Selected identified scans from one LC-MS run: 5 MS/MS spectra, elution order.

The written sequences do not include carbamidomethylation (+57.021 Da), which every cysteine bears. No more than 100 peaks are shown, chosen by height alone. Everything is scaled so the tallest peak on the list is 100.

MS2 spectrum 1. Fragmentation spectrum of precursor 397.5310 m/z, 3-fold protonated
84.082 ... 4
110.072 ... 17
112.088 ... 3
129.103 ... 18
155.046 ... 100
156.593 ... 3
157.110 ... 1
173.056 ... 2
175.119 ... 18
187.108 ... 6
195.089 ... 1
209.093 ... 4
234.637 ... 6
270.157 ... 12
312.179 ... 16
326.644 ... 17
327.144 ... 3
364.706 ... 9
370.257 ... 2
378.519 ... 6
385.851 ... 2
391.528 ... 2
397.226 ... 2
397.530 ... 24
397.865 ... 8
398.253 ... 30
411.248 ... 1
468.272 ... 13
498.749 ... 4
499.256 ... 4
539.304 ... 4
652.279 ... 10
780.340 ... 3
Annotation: 110.07 = immonium H, 112.09 = immonium R-NH3, 156.59 = y2(2+), 157.11 = y1-H2O, 173.06 = GD internal, 175.12 = y1, 195.09 = b2, 234.64 = y4(2+), 270.16 = y5(2+), 312.18 = y2, 326.64 = b6(2+), 327.14 = b6(2+)+i, 391.53 = p-H2O(3+), 397.53 = p(3+), 397.87 = p(3+)+i, 411.25 = y3, 468.27 = y4, 498.75 = y9(2+), 539.30 = y5, 652.28 = b6, 780.34 = b8
Sequence: GHREGDAGVHR - high, 99%
Chemical formula: C47H75N21O16 | Bond coverage: 6 of 10 | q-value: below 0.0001 | Measured neutral mass: 1189.571 Da

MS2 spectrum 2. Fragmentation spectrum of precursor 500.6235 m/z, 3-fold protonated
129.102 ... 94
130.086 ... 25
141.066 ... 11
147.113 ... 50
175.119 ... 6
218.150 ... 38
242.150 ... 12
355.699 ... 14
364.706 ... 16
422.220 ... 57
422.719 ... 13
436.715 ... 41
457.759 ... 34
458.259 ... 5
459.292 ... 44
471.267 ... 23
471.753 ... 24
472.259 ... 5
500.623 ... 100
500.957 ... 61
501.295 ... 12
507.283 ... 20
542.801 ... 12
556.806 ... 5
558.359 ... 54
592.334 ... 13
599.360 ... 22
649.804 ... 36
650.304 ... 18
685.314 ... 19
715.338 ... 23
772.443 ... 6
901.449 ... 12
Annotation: 129.10 = y1-H2O, 130.09 = y1-NH3, 147.11 = y1, 218.15 = y2, 242.15 = VAA internal, 355.70 = b7-H2O(2+), 364.71 = b7(2+), 422.22 = b8(2+), 422.72 = b8(2+)+i, 458.26 = VTKE internal, 459.29 = y5, 471.27 = b5, 471.75 = b9(2+), 472.26 = b9(2+)+i, 500.62 = p(3+), 500.96 = p(3+)+i, 501.30 = p(3+)+2i, 556.81 = b11(2+), 558.36 = y6, 599.36 = b6
Sequence: GGRVTKEDVVAAVAK - high, 99%
Chemical formula: C64H114N20O21 | Bond coverage: 9 of 14 | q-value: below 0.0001 | Measured neutral mass: 1498.849 Da

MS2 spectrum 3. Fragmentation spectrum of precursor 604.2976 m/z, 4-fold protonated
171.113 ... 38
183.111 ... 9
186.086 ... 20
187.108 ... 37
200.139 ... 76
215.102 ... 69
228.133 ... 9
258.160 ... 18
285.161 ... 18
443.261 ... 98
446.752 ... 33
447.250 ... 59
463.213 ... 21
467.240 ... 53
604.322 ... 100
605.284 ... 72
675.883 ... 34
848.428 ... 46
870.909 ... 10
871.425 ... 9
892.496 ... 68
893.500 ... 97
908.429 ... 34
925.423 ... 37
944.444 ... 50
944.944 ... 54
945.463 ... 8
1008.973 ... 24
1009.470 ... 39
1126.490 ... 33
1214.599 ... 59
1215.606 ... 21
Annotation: 171.11 = b2, 200.14 = y2-H2O, 443.26 = y4, 870.91 = y14(2+), 944.44 = y15(2+), 944.94 = y15(2+)+i, 1008.97 = y16(2+), 1009.47 = y16(2+)+i, 1214.60 = y10, 1215.61 = y10+i
Sequence: VANLEFNQFHPTCLYHPQAK - fairly high, 90%
Chemical formula: C110H160N30O30S | Bond coverage: 6 of 19 | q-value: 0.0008 | Measured neutral mass: 2413.161 Da

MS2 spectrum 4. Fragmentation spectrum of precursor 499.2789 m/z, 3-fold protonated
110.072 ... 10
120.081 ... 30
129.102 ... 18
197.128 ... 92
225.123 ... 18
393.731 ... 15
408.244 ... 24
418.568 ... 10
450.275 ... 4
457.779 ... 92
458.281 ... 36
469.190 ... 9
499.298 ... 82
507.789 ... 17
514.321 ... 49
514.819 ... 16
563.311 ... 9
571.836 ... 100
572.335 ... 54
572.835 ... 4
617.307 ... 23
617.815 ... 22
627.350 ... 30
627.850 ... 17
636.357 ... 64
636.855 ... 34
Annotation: 129.10 = y1-H2O, 197.13 = a2, 225.12 = b2, 408.24 = y6(2+), 457.78 = y7(2+), 458.28 = y7(2+)+i, 469.19 = b4, 514.32 = y8(2+), 514.82 = y8(2+)+i, 571.84 = y9(2+), 572.34 = y9(2+)+i, 572.84 = y9(2+)+2i, 627.35 = y10-H2O(2+), 627.85 = y10-H2O(2+)+i, 636.36 = y10(2+), 636.86 = y10(2+)+i
Sequence: (pyro)-QLEDIVNREIRK - fairly high, 90%
Chemical formula: C64H110N20O21 | Bond coverage: 5 of 11 | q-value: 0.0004 | Measured neutral mass: 1494.815 Da

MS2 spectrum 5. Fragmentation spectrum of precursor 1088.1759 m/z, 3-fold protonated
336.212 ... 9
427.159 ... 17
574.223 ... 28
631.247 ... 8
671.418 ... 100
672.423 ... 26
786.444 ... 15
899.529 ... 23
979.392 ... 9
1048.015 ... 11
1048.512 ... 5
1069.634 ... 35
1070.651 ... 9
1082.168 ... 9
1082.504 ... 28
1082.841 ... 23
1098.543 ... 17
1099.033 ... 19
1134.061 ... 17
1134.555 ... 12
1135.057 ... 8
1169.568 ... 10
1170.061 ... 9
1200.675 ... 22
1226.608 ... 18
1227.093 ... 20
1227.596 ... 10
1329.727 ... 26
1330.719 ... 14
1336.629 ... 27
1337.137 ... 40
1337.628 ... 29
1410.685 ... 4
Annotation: 336.21 = y6(2+), 427.16 = b5-NH3, 574.22 = b6-NH3, 631.25 = b7-NH3, 671.42 = y6, 672.42 = y6+i, 786.44 = y7, 899.53 = y8, 979.39 = b10-NH3, 1048.02 = y19(2+), 1048.51 = y19(2+)+i, 1069.63 = y10, 1082.17 = p-H2O(3+), 1082.50 = p-NH3(3+), 1082.84 = p-NH3(3+)+i, 1098.54 = y20(2+), 1134.06 = y21(2+), 1134.56 = y21(2+)+i, 1135.06 = y21(2+)+2i, 1169.57 = y22(2+), 1170.06 = y22(2+)+i, 1200.68 = y11, 1226.61 = y23(2+), 1329.73 = y12, 1330.72 = y12+i, 1336.63 = y25(2+), 1337.14 = y25(2+)+i, 1337.63 = y25(2+)+2i
Sequence: QGSGNFGYNAATGEYGDMIEMGILDPAKVTR - fairly high, 90%
Chemical formula: C140H216N38O48S2 | Bond coverage: 12 of 30 | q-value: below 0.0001 | Measured neutral mass: 3261.506 Da

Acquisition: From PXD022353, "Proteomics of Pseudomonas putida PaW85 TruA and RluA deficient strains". The sample is from Pseudomonas putida KT2440. Experimental condition: strain: PaW85 (KT2440 isogenic); material: whole cells; genotype: truA deletion; medium: M9 glucose + casamino acids; time: mid-log phase. enzyme=trypsin. Source instrument: LTQ Orbitrap XL.